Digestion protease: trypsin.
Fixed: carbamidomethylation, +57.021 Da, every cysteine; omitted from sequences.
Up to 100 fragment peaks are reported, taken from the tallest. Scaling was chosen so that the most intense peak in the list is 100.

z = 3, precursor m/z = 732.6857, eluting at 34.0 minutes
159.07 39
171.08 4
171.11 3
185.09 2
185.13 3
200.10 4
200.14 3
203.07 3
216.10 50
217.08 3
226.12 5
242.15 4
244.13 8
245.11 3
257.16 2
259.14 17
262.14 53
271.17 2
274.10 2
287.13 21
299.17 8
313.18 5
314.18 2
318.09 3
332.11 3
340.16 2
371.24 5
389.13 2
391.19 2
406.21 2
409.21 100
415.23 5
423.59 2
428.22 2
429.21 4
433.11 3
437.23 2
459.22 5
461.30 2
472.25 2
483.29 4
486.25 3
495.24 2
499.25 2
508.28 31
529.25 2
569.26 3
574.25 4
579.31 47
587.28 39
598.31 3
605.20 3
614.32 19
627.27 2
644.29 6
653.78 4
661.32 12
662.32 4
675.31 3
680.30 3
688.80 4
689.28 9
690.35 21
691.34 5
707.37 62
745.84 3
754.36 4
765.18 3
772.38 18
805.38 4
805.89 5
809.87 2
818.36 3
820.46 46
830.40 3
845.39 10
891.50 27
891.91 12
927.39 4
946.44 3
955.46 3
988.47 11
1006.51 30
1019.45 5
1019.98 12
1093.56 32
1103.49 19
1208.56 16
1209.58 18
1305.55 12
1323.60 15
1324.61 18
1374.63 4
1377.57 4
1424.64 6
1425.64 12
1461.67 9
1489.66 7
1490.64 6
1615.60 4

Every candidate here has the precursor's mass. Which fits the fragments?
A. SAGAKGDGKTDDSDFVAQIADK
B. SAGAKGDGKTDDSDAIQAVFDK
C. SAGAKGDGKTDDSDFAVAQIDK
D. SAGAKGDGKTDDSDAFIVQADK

SAGAKGDGKTDDSDAIQAVFDK, labeled B. The number of matched b and y ions is 21 for A, 27 for B, 21 for C and 23 for D.

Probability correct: 0.99
Assignments: 409.21 (y(3)+), 707.37 (y(6)+), 262.14 (y(2)+), 216.10 (b(3)+), 579.31 (y(5)+), 820.46 (y(7)+), 587.28 (b(7)+), 1093.56 (y(10)+), 508.28 (y(4)+), 1006.51 (y(9)+), 891.50 (y(8)+), 690.35 (y(6)-NH3+), 287.13 (b(4)+), 1103.49 (b(12)+), 1324.61 (y(12)+ 13C), 772.38 (b(9)+), 259.14 (a(4)+), 1208.56 (y(11)+), 1323.60 (y(12)+), 1305.55 (b(14)+), 988.47 (b(11)+), 244.13 (y(2)-H2O+), 299.17 (int. QAV), 1489.66 (b(16)+), 1424.64 (y(13)+), 644.29 (b(8)+), 313.18 (int. AIQ), 415.23 (b(5)+), 653.78 (y(12)-NH3++), 805.38 (y(15)++), 200.10 (int. QA), 688.80 (b(15)++), 242.15 (int. IQ), 946.44 (y(18)-H2O++), 955.46 (y(18)++), 318.09 (int. DDS), 245.11 (y(2)-NH3+), 171.11 (int. AV), 217.08 (int. TD), 185.13 (int. AI), 200.14 (int. AK), 332.11 (int. TDD), 203.07 (int. DS), 569.26 (b(7)-H2O+), 391.19 (y(3)-H2O+), 389.13 (int. DSDA), 437.23 (b(10)++), 274.10 (int. SDA), 627.27 (b(8)-NH3+), 472.25 (b(6)+), 428.22 (b(10)-H2O++), 257.16 (int. GAK)